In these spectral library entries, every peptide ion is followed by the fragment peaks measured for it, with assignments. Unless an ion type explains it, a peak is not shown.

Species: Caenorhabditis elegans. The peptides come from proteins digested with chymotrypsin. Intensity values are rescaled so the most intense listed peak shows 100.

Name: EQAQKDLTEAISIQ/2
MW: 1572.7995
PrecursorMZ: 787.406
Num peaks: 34
147.08 100 y1
200.10 9 internal QA
231.10 8 internal TE
240.10 27 b2-H2O
243.13 7 y2-NH3
254.15 14 internal AIS-H2O
258.11 13 b2
260.16 32 y2
272.16 5 internal AIS
302.13 6 internal TEA
311.14 17 b3-H2O
328.16 8 internal QAQ
347.19 4 y3
415.22 3 internal LTEA
439.19 8 b4-H2O
448.73 5 b8-H2O++
457.20 5 b4
458.26 5 internal KDLT
513.25 9 b9-H2O++
522.26 6 b9++
548.77 4 b10-H2O++
585.30 4 b5
682.32 18 b6-H2O
700.33 15 b6
795.40 13 b7-H2O
813.41 14 b7
896.45 12 b8-H2O
897.43 4 b8-NH3
914.46 9 b8
1025.49 11 b9-H2O
1043.50 10 b9
1096.53 11 b10-H2O
1114.54 24 b10
1296.65 12 b12-H2O
Chance of being right: 99%

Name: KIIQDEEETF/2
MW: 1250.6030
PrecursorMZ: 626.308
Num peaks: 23
120.08 73 imm(F)
166.09 100 y1
214.19 7 a2
224.18 6 b2-H2O
241.08 11 internal EE-H2O
242.15 19 internal IQ
242.19 7 b2
245.08 10 internal DE
249.12 8 y2-H2O
259.09 14 internal EE
267.13 51 y2
327.28 8 a3
337.26 7 b3-H2O
355.27 14 b3
373.14 9 internal QDE
502.18 9 internal QDEE
598.36 19 b5
727.40 7 b6
856.44 30 b7
957.49 12 a8
968.47 7 b8-NH3
985.48 34 b8
1086.53 8 b9
Chance of being right: 99%